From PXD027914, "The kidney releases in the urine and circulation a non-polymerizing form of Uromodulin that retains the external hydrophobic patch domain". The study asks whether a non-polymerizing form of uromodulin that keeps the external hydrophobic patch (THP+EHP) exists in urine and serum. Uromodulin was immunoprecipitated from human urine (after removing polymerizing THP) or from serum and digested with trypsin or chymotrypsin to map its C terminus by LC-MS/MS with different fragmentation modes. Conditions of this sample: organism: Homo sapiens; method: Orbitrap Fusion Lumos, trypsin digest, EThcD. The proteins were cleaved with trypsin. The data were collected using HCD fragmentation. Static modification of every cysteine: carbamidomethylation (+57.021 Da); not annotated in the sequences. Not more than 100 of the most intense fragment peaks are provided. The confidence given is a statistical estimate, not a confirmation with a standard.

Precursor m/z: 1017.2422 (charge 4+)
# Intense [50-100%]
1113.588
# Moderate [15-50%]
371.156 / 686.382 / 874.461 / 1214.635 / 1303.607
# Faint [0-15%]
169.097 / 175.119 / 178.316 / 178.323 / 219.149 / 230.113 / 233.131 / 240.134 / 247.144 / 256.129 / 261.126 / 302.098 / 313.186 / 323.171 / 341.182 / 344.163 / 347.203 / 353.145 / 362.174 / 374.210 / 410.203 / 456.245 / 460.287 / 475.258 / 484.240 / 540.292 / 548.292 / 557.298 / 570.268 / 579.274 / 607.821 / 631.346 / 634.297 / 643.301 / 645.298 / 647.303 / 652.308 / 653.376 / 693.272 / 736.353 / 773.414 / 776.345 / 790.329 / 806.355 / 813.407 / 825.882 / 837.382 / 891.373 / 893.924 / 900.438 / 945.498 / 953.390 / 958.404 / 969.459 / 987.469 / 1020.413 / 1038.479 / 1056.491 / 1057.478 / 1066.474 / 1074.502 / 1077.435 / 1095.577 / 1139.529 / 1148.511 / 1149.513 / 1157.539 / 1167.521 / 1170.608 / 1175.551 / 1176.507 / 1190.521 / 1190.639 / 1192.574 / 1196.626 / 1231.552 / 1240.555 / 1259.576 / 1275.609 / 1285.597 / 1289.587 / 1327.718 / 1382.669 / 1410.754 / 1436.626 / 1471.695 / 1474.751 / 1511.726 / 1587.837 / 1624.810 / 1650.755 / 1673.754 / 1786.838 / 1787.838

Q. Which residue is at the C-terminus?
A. That is arginine (R).

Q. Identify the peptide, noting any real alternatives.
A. FVVGHLCSSSTQPASDIYEDEGVIM[+15.9949]ITPAATSPEITAR
Certainty: very high
Close rivals: none found

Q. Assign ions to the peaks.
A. internal-PA (169.097); y(1) (175.119); a(2) (219.149); internal-TQ (230.113); internal-IM[+15.9949]-CO (233.131); internal-PAA (240.134); b(2) (247.144); internal-PAS (256.129); internal-IM[+15.9949] (261.126); internal-DEG (302.098); internal-TPAA (341.182); internal-M[+15.9949]IT-H2O (344.163); y(3) (347.203); internal-M[+15.9949]IT (362.174); internal-PASD (371.156); internal-IM[+15.9949]I (374.210); y(4) (460.287); internal-IM[+15.9949]IT (475.258); internal-PASDI (484.240); b(5) (540.292); y(11)-H2O++ (548.292); y(11)++ (557.298); b(11)-H2O++ (579.274); y(12)++ (607.821); b(12)-H2O++ (643.301); internal-PASDIY (647.303); b(12)++ (652.308); b(6) (653.376); y(6) (686.382); b(14)++ (736.353); y(7) (773.414); b(7) (813.407); b(16)++ (837.382); y(8) (874.461); b(17)++ (893.924); b(8) (900.438); y(9) (945.498); b(9)-H2O (969.459); b(9) (987.469); b(10)-H2O (1056.491); b(10) (1074.502); y(11)-H2O (1095.577); y(11) (1113.588); b(11)-H2O (1157.539); b(11) (1175.551); b(22)++ (1190.521); y(12)-H2O (1196.626); y(12) (1214.635); b(23)-NH3++ (1231.552); a(12) (1275.609); b(12)-H2O (1285.597); b(12) (1303.607); y(13) (1327.718); y(14)-CH4SO (1410.754); b(14) (1471.695); y(14) (1474.751); y(15) (1587.837); b(16) (1673.754); b(17) (1786.838); b(17) isotope (1787.838)